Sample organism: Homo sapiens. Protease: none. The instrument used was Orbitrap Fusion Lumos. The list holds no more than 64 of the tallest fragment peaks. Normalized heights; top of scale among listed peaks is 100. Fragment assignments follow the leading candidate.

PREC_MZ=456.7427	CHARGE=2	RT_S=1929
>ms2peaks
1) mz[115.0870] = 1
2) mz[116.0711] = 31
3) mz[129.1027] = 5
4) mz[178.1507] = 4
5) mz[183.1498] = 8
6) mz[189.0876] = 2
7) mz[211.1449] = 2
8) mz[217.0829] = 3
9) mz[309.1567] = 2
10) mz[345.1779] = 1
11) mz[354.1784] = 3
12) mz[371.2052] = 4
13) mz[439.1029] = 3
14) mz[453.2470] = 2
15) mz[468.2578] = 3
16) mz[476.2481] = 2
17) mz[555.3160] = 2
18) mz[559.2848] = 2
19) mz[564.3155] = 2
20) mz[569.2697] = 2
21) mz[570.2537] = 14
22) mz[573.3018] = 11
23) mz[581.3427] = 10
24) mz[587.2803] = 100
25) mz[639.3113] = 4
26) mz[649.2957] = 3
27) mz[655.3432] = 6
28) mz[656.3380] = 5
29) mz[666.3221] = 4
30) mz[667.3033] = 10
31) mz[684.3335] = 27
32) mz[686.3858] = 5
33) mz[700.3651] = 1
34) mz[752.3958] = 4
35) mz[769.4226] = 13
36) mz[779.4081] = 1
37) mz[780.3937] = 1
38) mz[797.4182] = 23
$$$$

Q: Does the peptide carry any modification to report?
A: Modifications to report: none.

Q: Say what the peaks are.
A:
y(1) +P 116.0711
b(2) +SE 217.0829
b(3) +K 345.1779
b(6) +GGQ 587.2803
b(7) +P 684.3335
b(8) +L 797.4182
y(2)-H2O 211.1449
b(6)-H2O 569.2697
b(6)-NH3 570.2537
b(7)-H2O 666.3221
b(7)-NH3 667.3033
b(8)-H2O 779.4081
b(8)-NH3 780.3937
a(2) 189.0876
a(6) 559.2848
a(7) 656.3380
a(8) 769.4226
KGGQ internal 371.2052

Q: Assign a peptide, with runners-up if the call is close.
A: SEKGGQPLP
Match confidence: fairly high, 95%

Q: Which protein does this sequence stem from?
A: Gametogenetin-binding protein 2 (GGNBP2, Q9H3C7), residues 588 to 596.

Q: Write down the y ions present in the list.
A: y1.

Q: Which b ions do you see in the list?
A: b2, b3, b6, b7 and b8.